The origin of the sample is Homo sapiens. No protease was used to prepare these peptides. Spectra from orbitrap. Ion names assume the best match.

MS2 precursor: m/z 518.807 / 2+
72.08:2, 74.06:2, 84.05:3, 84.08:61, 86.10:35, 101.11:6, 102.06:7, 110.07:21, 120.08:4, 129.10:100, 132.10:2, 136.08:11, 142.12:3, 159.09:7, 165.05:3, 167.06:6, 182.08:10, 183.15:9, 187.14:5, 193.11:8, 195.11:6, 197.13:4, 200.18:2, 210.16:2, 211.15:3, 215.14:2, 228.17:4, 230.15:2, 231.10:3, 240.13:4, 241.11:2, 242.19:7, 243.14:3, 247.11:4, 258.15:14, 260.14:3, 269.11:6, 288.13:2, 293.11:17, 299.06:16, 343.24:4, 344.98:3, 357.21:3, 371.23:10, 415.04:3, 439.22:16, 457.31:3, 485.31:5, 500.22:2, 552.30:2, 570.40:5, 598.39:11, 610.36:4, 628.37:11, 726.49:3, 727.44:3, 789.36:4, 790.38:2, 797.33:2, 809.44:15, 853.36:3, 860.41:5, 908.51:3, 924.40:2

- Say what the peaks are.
  84.08 (Imm-K-NH3) | 86.10 (Imm-L/I) | 293.11 (y(2)-H2O) | 439.22 (y(3)) | 809.44 (y(7)) | 258.15 (internal SGL) | 136.08 (Imm-Y) | 598.39 (b(6)) | 182.08 (y(1)) | 371.23 (internal IKE) | 102.06 (Imm-E) | 101.11 (a(1)) | 570.40 (a(6)) | 485.31 (b(5)) | 240.13 (internal SGL-H2O) | 228.17 (b(2)) | 908.51 (y(8)) | 357.21 (internal VSGL) | 84.05 (Imm-E-H2O) | 726.49 (b(7)) | 211.15 (b(2)-NH3) | 457.31 (a(5)) | 200.18 (a(2)) | 552.30 (y(4)) | 210.16 (b(2)-H2O) | 72.08 (Imm-V)

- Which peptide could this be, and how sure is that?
  KVSGLIKEY [almost certain, 99%]

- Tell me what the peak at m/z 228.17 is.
  m/z 228.17 = b(2); the first 2 residues (KV), charge 1+.

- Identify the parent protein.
  Nesprin-1 (SYNE1, Q8NF91), residues 3039 to 3047.

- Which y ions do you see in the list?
  y1, y3, y4, y7 and y8.

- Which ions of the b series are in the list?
  b2, b5, b6 and b7.